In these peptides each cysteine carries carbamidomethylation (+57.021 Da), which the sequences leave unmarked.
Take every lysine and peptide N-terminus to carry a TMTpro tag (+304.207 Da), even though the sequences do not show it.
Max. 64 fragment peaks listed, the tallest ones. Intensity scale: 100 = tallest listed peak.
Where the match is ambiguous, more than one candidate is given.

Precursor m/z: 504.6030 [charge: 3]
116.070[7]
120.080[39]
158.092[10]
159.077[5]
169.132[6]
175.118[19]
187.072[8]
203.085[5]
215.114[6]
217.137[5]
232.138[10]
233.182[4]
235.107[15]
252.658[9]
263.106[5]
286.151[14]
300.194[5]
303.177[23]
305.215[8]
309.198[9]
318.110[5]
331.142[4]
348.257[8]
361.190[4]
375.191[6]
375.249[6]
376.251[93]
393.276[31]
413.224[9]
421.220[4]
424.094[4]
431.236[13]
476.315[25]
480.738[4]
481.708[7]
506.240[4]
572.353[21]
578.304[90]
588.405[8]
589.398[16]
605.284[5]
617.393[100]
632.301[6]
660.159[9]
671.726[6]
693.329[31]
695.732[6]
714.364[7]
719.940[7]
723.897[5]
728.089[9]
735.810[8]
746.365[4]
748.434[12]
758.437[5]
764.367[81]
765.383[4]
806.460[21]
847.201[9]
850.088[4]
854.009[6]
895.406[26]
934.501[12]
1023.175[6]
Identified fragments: 120.080 (imm F), 158.092 (y1-NH3), 159.077 (internal AD-CO), 175.118 (y1), 187.072 (internal AD), 203.085 (internal MA), 215.114 (y2-NH3), 232.138 (y2), 286.151 (y3-NH3), 303.177 (y3), 305.215 (tag ion), 318.110 (internal MAD), 348.257 (a1), 376.251 (b1), 413.224 (y4-H2O), 431.236 (y4), 476.315 (a2), 578.304 (y5), 589.398 (a3), 617.393 (b3), 693.329 (y6), 748.434 (b4), 764.367 (y7), 895.406 (y8), 934.501 (b6)
Putative peptide: AQLMADFQAGR [0.99]
PTMs: only the fixed ones; Chemical formula: C59[13C]7H107N17[15N]2O19S; Theoretical neutral mass: 1510.7887 Da; Error: -1.0 ppm; Matched intensity: 69%; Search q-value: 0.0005; Precursor neutral mass: 1510.787 Da; Order not shown by the fragments: Q2-L3

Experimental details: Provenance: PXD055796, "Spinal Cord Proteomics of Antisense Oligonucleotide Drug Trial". The specimen is from Homo sapiens. Experimental condition: run type: fraction series; material: spinal cord tissue; extract: high-pH reversed-phase peptide fraction; fraction: 87. Proteins were digested with trypsin. Mass spectrometer: Orbitrap Astral. Fragmentation method: HCD.